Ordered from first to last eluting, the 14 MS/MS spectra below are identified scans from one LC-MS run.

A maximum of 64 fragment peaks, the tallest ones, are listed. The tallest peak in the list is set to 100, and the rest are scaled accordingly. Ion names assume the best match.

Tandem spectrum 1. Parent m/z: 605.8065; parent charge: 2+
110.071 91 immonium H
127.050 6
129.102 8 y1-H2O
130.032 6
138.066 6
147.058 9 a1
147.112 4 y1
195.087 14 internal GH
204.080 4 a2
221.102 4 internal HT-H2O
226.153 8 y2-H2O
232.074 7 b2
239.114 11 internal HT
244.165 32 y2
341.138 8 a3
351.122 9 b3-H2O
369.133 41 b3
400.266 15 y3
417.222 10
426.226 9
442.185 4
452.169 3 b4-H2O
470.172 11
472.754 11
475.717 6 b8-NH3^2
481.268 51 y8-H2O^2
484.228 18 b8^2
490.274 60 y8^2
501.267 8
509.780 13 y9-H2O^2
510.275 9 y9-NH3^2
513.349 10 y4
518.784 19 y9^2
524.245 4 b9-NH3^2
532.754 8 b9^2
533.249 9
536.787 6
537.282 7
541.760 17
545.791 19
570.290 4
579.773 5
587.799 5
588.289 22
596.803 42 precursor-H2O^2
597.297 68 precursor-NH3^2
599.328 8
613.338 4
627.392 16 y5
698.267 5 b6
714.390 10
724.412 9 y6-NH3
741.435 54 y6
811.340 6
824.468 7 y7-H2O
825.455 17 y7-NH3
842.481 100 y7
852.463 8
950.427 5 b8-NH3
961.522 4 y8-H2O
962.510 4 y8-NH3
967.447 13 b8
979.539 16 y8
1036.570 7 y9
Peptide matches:
  C[+71.0371]GHTNNLRPK	strong, 90%
Taxon: Homo sapiens; Measured neutral mass: 1209.598 Da

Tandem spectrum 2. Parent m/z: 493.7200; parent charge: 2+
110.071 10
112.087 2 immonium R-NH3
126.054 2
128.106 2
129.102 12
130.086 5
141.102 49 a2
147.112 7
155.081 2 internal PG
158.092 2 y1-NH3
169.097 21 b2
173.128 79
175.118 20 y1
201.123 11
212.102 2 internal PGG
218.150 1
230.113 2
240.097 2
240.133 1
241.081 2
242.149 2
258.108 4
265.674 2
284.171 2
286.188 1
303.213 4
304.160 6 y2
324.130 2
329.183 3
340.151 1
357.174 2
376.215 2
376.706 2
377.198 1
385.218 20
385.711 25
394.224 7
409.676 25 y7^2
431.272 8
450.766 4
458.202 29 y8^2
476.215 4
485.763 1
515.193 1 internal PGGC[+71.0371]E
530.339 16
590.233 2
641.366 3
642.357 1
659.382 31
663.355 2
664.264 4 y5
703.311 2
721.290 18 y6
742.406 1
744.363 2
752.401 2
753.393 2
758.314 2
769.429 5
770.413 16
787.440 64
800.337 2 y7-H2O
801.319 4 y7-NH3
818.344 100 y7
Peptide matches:
  APPGGC[+71.0371]EER	strong, 90%
Taxon: Homo sapiens; Measured neutral mass: 985.425 Da
Probable second peptide in the scan: SIQEVQKR [z=2] - b2 201.12, y2 303.21, b3 329.18, y3 431.27, y4 530.34, y5 659.38, y6 787.44

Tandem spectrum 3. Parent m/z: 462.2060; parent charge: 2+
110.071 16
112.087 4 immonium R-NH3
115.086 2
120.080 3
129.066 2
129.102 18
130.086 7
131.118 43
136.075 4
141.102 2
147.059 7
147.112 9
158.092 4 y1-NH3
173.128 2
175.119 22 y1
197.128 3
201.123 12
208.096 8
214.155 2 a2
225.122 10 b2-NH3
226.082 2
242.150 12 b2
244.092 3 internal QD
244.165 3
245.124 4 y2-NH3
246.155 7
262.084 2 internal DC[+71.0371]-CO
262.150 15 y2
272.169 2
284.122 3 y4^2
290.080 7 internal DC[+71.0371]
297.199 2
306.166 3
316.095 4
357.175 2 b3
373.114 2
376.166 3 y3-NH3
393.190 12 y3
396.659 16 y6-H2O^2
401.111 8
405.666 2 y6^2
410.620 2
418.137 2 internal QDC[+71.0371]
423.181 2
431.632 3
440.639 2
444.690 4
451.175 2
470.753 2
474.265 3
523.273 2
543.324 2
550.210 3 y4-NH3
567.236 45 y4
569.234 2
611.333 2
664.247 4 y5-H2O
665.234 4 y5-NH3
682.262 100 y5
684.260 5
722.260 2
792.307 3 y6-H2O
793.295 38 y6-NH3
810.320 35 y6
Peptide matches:
  LQDC[+71.0371]MSR	strong, 90%
Taxon: Homo sapiens; Measured neutral mass: 922.397 Da

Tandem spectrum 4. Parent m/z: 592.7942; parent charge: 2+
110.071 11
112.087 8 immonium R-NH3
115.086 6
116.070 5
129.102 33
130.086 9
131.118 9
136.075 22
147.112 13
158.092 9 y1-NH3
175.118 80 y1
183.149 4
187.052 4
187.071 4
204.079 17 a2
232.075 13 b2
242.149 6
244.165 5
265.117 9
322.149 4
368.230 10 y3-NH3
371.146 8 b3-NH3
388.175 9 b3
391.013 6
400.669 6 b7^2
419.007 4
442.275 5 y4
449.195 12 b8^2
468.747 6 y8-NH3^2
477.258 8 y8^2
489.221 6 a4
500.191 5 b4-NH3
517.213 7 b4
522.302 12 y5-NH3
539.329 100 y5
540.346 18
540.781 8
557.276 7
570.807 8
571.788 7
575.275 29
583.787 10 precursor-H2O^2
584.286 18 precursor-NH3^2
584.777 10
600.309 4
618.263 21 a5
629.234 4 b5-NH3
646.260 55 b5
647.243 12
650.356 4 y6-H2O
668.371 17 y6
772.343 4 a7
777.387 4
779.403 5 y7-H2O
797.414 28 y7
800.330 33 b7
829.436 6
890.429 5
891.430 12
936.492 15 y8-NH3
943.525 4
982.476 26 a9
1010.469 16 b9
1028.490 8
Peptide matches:
  GC[+71.0371]REEPGPLR	strong, 90%
Taxon: Homo sapiens; Measured neutral mass: 1183.574 Da

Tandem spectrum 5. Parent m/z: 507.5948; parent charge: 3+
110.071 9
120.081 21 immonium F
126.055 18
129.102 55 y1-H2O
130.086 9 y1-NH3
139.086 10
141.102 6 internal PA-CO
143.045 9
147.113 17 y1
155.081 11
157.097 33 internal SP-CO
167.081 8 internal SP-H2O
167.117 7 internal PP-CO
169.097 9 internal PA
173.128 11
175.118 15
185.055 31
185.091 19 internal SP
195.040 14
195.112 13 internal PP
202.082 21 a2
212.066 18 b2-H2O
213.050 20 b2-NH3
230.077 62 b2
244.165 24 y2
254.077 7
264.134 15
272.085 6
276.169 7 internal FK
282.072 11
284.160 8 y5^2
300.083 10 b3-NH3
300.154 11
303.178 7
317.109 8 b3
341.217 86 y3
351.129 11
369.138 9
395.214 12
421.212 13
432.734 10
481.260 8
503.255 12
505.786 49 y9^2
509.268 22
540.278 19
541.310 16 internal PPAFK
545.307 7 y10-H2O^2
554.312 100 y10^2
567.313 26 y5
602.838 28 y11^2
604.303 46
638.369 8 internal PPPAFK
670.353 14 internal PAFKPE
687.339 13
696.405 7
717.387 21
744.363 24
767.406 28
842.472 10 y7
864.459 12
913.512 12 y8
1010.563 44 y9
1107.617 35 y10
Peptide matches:
  DNSPPPAFKPEPPK	very strong, 99%
Calculated monoisotopic mass: 1519.7671 Da; Taxon: Homo sapiens; Measured neutral mass: 1519.763 Da

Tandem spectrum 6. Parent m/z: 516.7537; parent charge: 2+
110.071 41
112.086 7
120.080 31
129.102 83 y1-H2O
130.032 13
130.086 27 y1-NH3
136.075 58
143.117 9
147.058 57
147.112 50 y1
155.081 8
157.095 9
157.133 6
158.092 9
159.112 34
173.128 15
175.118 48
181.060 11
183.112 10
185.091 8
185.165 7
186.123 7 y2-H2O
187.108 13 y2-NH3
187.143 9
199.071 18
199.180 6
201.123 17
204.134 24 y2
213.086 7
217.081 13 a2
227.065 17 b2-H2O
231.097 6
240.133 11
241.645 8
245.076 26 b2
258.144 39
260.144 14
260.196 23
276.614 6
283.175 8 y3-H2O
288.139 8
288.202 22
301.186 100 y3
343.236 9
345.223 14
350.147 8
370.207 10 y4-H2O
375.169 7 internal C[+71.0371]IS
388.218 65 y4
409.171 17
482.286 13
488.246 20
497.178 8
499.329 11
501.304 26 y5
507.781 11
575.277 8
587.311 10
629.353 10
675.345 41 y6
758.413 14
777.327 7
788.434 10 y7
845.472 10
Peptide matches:
  EDLC[+71.0371]ISPGK	strong, 90%
Taxon: Homo sapiens; Measured neutral mass: 1031.493 Da

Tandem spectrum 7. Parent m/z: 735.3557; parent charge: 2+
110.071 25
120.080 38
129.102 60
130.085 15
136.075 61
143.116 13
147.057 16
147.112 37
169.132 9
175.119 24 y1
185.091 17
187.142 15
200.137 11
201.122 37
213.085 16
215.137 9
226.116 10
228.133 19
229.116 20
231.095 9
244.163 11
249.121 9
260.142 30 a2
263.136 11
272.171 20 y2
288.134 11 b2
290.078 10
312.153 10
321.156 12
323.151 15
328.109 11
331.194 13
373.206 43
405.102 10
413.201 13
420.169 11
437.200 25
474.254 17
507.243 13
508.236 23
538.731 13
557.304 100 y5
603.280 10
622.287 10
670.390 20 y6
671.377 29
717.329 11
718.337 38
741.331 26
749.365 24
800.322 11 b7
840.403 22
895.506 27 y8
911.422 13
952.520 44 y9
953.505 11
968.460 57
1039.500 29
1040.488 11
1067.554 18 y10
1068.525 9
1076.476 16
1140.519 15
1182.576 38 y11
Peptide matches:
  LC[+71.0371]DDGPQLPTSPR	strong, 90%
Taxon: Homo sapiens; Measured neutral mass: 1468.697 Da

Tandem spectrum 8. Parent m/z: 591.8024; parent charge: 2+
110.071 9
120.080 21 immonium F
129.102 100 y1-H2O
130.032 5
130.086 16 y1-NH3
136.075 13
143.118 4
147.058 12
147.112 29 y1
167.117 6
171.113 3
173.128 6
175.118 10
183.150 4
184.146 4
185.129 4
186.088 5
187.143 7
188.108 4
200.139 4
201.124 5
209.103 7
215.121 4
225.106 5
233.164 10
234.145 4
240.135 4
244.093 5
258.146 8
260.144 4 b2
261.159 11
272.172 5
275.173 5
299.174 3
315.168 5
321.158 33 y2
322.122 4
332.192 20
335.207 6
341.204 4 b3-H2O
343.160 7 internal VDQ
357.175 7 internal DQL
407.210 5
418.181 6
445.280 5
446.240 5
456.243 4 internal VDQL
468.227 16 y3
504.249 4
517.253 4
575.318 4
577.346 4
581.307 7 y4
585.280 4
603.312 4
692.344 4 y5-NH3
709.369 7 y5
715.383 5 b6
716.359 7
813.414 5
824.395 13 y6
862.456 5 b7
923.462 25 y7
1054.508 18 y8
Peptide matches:
  KMVDQLFC[+71.0371]K	strong, 90%
Taxon: Homo sapiens; Measured neutral mass: 1181.590 Da

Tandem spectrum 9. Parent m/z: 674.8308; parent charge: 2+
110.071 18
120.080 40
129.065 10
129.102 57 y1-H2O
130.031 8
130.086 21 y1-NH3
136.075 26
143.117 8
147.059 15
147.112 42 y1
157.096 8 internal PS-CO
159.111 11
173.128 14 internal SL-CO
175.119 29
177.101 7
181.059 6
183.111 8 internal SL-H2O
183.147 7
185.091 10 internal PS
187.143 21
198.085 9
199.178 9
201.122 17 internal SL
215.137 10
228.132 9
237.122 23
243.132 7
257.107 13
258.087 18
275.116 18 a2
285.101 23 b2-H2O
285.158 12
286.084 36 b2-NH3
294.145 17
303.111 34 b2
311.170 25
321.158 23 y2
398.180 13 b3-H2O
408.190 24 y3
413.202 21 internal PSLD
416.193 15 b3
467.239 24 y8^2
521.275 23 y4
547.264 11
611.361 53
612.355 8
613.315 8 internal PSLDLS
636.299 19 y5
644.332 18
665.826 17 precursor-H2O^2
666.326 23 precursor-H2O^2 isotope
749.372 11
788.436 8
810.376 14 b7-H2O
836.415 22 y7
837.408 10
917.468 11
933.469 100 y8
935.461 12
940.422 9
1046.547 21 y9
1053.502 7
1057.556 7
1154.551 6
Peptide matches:
  QC[+71.0371]LPSLDLSC[+71.0371]K	strong, 90%
Taxon: Homo sapiens; Measured neutral mass: 1347.647 Da

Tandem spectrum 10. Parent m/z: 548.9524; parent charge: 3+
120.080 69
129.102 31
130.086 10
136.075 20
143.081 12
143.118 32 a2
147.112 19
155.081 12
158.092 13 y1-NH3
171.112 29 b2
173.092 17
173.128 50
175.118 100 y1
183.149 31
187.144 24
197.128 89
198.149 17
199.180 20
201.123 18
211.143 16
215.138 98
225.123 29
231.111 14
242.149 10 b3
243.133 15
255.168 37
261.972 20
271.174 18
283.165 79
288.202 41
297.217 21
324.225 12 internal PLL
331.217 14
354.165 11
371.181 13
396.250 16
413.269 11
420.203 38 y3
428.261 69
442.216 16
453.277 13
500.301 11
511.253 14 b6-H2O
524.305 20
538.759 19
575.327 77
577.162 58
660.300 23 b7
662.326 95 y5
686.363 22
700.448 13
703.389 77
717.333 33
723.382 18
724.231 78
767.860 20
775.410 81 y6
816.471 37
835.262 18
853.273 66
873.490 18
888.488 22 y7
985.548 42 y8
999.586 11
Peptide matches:
  VAAAESMPLLLEC[+71.0371]AR	strong, 90%
Taxon: Homo sapiens; Measured neutral mass: 1643.835 Da

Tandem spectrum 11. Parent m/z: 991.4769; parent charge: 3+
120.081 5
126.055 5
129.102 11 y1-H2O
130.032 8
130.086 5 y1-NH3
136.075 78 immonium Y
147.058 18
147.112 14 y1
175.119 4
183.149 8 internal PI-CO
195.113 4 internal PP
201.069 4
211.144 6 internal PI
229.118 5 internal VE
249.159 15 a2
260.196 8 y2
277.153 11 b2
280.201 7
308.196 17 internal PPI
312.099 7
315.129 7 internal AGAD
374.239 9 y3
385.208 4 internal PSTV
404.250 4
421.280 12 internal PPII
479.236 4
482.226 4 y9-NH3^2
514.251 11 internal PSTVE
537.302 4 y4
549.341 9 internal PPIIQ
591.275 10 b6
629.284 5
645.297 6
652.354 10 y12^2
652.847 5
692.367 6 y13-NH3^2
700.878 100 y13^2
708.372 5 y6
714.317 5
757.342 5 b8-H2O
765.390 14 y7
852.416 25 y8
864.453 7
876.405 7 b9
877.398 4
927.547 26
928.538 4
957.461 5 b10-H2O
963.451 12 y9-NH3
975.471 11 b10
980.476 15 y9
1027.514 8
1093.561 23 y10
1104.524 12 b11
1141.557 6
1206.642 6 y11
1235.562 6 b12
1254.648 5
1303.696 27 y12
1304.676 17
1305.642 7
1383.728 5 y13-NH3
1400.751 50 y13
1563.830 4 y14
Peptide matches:
  YLAGADPSTVEMC[+71.0371]YPPIIQSGGNYNLK	strong, 90%
Taxon: Homo sapiens; Measured neutral mass: 2971.409 Da

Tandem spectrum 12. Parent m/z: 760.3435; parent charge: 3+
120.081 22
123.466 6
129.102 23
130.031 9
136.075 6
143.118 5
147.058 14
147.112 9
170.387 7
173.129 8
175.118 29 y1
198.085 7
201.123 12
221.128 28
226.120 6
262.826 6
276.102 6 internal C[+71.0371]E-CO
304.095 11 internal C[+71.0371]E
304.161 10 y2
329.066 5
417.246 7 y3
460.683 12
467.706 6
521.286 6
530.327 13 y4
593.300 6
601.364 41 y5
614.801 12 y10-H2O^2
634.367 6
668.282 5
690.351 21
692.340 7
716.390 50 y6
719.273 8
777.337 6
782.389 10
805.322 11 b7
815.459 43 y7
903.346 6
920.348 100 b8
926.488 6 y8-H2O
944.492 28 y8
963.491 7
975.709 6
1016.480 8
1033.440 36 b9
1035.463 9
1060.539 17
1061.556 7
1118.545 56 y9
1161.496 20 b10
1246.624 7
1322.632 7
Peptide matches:
  SNDRNSMDIQC[+71.0371]EVDALLER	strong, 90%
Taxon: Homo sapiens; Measured neutral mass: 2278.009 Da

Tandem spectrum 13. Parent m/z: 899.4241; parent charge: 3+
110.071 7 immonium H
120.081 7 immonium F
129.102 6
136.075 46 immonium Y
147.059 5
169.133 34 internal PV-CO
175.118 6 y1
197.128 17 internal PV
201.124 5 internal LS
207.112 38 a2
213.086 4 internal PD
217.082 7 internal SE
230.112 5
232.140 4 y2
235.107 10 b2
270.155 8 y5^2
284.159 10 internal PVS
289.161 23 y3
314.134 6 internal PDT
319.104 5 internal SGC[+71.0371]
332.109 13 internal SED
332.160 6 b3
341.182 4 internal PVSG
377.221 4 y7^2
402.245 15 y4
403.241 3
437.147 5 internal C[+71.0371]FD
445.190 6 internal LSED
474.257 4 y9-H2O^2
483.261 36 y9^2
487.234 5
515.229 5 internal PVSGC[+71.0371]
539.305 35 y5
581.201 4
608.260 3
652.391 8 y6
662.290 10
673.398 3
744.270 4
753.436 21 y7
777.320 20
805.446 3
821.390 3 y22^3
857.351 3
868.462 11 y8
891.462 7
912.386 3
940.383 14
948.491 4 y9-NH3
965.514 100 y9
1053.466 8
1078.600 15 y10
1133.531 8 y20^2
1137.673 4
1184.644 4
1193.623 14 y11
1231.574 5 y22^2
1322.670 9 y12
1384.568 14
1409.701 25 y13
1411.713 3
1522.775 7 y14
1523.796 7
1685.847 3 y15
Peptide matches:
  AYPVSGC[+71.0371]FDYLSEDLPDTIHIGGR	strong, 90%
Taxon: Homo sapiens; Measured neutral mass: 2695.250 Da

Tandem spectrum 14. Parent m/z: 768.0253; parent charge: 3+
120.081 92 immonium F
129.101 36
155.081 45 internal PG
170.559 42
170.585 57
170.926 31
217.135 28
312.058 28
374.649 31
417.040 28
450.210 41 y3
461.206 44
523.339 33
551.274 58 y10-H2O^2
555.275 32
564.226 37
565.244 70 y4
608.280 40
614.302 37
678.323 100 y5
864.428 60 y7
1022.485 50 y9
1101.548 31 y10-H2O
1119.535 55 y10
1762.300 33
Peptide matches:
  EAPFSEFFLDPGTSVLDTC[+71.0371]R	strong, 90%
Taxon: Homo sapiens; Measured neutral mass: 2301.054 Da

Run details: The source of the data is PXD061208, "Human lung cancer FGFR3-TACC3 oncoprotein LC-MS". The sample was obtained from Homo sapiens. Recorded for this sample: strain: A549; material: cell lysate immunoprecipitate; genotype: FGFR3 overexpression; extract: anti-FLAG immunoprecipitation. The protease here was trypsin. Tandem mass spectra were obtained on Orbitrap Exploris 480 by means of HCD fragmentation.